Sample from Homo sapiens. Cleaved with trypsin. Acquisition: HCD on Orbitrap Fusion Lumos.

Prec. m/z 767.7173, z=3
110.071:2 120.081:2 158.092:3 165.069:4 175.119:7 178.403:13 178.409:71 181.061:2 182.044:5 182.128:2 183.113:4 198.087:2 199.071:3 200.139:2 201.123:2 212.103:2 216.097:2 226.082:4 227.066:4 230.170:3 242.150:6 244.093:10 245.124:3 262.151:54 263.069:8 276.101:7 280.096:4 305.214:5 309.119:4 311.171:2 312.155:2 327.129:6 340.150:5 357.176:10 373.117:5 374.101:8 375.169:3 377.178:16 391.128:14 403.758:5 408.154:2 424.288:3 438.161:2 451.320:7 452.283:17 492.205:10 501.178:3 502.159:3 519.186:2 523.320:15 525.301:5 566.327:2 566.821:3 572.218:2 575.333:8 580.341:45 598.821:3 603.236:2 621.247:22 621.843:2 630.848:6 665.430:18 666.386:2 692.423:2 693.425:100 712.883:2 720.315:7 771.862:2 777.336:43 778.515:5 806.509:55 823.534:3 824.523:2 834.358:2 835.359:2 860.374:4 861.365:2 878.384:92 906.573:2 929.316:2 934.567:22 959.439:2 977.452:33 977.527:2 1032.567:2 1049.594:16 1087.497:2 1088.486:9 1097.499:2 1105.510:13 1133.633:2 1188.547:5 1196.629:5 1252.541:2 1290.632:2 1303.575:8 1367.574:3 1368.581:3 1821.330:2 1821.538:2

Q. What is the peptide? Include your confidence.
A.
1. (tmtpro)-FAGLLQDM(ox)QVTGVEDDSR (prob. 99%)

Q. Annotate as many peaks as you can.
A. 693.425 (b4), 878.384 (y8), 806.509 (b5), 262.151 (y2), 580.341 (b3), 777.336 (y7), 977.452 (y9), 934.567 (b6), 621.247 (y5), 665.430 (a4), 452.283 (b1), 1049.594 (b7), 377.178 (y3), 523.320 (b2), 391.128 (internal QDM(ox)), 1105.510 (y10), 244.093 (internal QD), 357.176 (internal LQD), 492.205 (y4), 1088.486 (y10-NH3), 1303.575 (y12-CH4SO), 263.069 (internal DM(ox)), 720.315 (y6), 175.119 (y1), 276.101 (internal M(ox)Q), 242.150 (internal LQ), 305.214 (whole tag), 1196.629 (b8), 1188.547 (y11-CH4SO), 778.515 (a5), 860.374 (y8-H2O), 183.113 (internal VT-H2O), 424.288 (a1), 245.124 (y2-NH3), 158.092 (y1-NH3), 1368.581 (y12 13C), 375.169 (internal M(ox)QV), 1367.574 (y12), 861.365 (y8-NH3), 959.439 (y9-H2O), 906.573 (a6), 216.097 (internal QD-CO), 120.081 (F immonium), 519.186 (internal QDM(ox)Q), 1087.497 (y10-H2O), 1032.567 (b7-NH3), 603.236 (y5-H2O), 1252.541 (y11), 201.123 (internal VT)

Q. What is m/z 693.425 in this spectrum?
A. m/z 693.425 is assigned as b4, that is, the first 4 residues (FAGL), charge 1+.

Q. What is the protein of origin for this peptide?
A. Protein CLEC16A (CLEC16A, Q2KHT3), residues 751 to 768.

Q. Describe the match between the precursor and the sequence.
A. The calculated m/z equals 767.7166; accordingly, the error equals +0.9 ppm.